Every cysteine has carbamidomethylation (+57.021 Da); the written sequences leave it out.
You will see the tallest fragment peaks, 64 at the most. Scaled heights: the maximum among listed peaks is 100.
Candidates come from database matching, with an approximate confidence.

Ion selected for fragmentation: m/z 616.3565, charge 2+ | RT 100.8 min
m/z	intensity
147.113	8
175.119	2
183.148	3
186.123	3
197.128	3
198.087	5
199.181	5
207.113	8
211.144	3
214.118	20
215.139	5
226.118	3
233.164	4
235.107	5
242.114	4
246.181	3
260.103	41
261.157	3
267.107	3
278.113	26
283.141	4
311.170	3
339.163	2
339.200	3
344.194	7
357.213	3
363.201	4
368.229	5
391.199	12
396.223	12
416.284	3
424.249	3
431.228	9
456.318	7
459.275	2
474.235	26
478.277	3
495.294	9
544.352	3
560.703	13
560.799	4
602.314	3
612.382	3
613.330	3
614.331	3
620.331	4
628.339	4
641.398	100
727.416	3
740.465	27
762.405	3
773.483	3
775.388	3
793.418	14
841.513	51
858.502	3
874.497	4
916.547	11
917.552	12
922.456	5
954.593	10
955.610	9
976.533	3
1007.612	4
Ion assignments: [(147.113, "y1"), (246.181, "y2"), (416.284, "y4"), (641.398, "y6"), (740.465, "y7"), (841.513, "y8"), (954.593, "y9"), (278.113, "b2"), (391.199, "b3"), (260.103, "b2-18"), (474.235, "b4-18"), (363.201, "a3"), (197.128, "internal VP"), (215.139, "internal LT"), (226.118, "internal PQ"), (283.141, "internal PQG"), (396.223, "internal PQGL"), (495.294, "internal PQGLV")]
Match: [Carbamyl]-SFLTVPQGLVK
Confidence: 99%
Molecular formula: C57H94N14O16
Calculated monoisotopic mass: 1230.6972 Da
Precursor error: +1.0 ppm
Share of listed intensity explained: 60%
Source protein: Glomulin (GLMN, Q92990)

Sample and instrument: Organism(s): Homo sapiens. Experimental condition: strain: NB4; material: cells; medium: RPMI-1640; method: label-free nanoLC-MS/MS, Q Exactive, Top10 HCD. Digestion of the proteins employed trypsin. The experiment used HCD for fragmentation.